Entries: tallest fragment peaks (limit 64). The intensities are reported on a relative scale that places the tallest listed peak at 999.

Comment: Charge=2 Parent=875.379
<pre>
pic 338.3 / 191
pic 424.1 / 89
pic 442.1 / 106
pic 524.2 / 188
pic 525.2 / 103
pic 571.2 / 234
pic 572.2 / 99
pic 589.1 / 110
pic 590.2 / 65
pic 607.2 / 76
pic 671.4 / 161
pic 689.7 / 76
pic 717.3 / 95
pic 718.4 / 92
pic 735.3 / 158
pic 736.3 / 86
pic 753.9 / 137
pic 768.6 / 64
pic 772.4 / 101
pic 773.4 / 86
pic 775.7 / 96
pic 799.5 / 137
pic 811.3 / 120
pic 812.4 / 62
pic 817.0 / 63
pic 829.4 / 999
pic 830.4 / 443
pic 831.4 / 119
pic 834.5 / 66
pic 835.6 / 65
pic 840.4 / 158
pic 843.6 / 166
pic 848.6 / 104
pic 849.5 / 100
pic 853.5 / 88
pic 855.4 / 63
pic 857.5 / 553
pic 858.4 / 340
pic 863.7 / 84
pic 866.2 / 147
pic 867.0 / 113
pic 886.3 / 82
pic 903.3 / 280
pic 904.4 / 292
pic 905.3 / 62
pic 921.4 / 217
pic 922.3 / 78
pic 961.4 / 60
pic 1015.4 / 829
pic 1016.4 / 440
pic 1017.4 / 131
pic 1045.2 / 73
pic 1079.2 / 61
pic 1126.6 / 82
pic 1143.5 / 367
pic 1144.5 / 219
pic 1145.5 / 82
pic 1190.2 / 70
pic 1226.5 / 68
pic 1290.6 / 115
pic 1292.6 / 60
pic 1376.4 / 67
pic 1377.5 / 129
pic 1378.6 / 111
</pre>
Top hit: ENESFQWGTM[Oxidation]SVYR
Confidence: almost certain, 99%
Mods: oxidation on M10
Molecular formula: C76H108N20O26S
Monoisotopic mass: 1748.7464 Da
Intensity explained: 60%
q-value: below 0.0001
Precursor neutral mass: 1748.743 Da
Ion assignments:
338.3 y(2)+
442.1 b(4)-H2O+
524.2 y(4)+
589.1 b(5)-H2O+
607.2 b(5)+
671.4 y(5)+
717.3 b(6)-H2O+
735.3 b(6)+
736.3 b(6)+ 13C
753.9 y(12)++
772.4 y(6)+
829.4 y(7)+
830.4 y(7)+ 13C
866.2 precursor-H2O++
903.3 b(7)-H2O+
904.4 b(7)-NH3+
905.3 b(7)-NH3+ 13C
921.4 b(7)+
922.3 b(7)+ 13C
961.4 b(8)-NH3+
1015.4 y(8)+
1016.4 y(8)+ 13C
1143.5 y(9)+
1144.5 y(9)+ 13C
1226.5 b(10)+
1290.6 y(10)+
1377.5 y(11)+
1378.6 y(11)+ 13C

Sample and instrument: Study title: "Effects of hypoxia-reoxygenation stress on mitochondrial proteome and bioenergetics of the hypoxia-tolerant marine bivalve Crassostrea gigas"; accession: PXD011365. The material is from Magallana gigas. Sample details: material: gill mitochondria; extract: phosphoprotein-enriched mitochondrial proteins. The protease here was trypsin. Expect fragment mass errors of up to 0.5 m/z.